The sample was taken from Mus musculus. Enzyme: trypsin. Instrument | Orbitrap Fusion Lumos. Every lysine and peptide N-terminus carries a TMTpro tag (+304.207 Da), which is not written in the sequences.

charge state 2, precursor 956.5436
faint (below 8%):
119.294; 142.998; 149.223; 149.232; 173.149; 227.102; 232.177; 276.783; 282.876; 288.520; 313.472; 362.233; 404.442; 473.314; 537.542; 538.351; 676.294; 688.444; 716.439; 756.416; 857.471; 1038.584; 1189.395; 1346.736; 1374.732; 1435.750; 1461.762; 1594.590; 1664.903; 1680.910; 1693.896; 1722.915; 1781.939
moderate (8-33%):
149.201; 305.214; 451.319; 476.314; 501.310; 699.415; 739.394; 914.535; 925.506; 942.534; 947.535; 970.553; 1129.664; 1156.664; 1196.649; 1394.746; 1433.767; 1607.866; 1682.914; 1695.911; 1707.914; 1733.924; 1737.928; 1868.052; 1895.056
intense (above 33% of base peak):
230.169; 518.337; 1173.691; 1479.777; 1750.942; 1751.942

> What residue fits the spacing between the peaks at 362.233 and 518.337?
A gap of 156.104 fits arginine (R), residue mass 156.101.

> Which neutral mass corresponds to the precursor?
Applying (m/z − 1.00728) × 2 yields 1911.073 Da.

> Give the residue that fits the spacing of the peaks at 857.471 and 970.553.
Spacing 113.082 -> leucine or isoleucine (L/I), residue mass 113.084.

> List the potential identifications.
GRPTPEITW[Dioxidation]SK
Reliability: fairly confident

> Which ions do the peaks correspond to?
mz,ion
451.319,y1
538.351,y2
756.416,y3
857.471,y4
970.553,y5
1196.649,y7
1394.746,y9
362.233,b1
518.337,b2
716.439,b4
942.534,b6
1156.664,b8
1374.732,b9
1461.762,b10
739.394,y3-NH3
501.310,b2-NH3
699.415,b4-NH3
925.506,b6-NH3
1038.584,b7-NH3
688.444,a4
914.535,a6
1346.736,a9
1433.767,a10
947.535,p-H2O++
305.214,whole tag

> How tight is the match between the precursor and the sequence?
m/z calculated: 956.5428. Resulting error: +0.8 ppm.

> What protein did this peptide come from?
Titin (Ttn, A2ASS6), residues 25839 to 25849.